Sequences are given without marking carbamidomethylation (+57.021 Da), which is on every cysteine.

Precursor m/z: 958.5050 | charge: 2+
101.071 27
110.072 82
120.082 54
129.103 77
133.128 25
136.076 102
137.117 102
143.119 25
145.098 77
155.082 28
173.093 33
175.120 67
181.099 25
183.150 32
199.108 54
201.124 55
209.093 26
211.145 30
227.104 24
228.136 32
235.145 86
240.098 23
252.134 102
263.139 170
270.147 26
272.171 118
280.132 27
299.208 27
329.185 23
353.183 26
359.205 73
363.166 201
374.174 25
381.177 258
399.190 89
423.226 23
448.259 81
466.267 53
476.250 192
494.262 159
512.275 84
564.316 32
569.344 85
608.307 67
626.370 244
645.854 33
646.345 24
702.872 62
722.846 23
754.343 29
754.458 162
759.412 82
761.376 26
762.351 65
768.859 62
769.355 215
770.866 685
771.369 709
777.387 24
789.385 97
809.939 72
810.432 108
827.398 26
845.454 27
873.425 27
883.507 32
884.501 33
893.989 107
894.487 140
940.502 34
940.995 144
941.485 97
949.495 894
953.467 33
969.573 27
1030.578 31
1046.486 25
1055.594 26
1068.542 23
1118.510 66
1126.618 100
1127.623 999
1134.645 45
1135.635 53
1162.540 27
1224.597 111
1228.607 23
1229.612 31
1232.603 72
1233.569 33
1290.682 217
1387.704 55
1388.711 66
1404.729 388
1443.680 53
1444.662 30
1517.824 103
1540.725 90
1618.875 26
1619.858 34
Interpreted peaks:
175.120  y1
272.171  y2
359.205  y3
569.344  y5
626.370  y6
754.458  y7
883.507  y8
1030.578  y9
1127.623  y10
564.316  y10++
1290.682  y11
645.854  y11++
1404.729  y12
702.872  y12++
1517.824  y13
759.412  y13++
1618.875  y14
809.939  y14++
845.454  y15++
893.989  y16++
227.104  b2
399.190  b4
512.275  b5
789.385  b7
1162.540  b10
1387.704  y12-NH3
209.093  b2-H2O
280.132  b3-H2O
381.177  b4-H2O
494.262  b5-H2O
608.307  b6-H2O
771.369  b7-H2O
199.108  a2
270.147  a3
949.495  parent-H2O++
145.098  int. AT-CO
155.082  int. GP
173.093  int. AT
183.150  int. PL-CO
201.124  int. LS
211.145  int. PL
228.136  int. IN
329.185  int. TIN
374.174  int. PFE
120.082  imm(F)
136.076  imm(Y)
894.487  y16++ isotope
1388.711  y12-NH3 isotope
Ranking:
#1 EPATINYPFEKGPLSPR | 0.99
Modifications: none
Intensity explained: 62%
Source protein: NADH dehydrogenase [ubiquinone] iron-sulfur protein 8, mitochondrial (NDUFS8, O00217)
Protein positions: 78-94
Order taken from the database: P13-L14

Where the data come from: Organism of origin: Homo sapiens. Conditions of this sample: extract: whole proteome; method: triplex SILAC (light/medium/heavy), basic reversed-phase fractionation, Q Exactive; silac mix: light DMSO, medium lenalidomide 1 uM, heavy lenalidomide 10 uM; fraction: 11. Digested with trypsin. Fragmentation | HCD.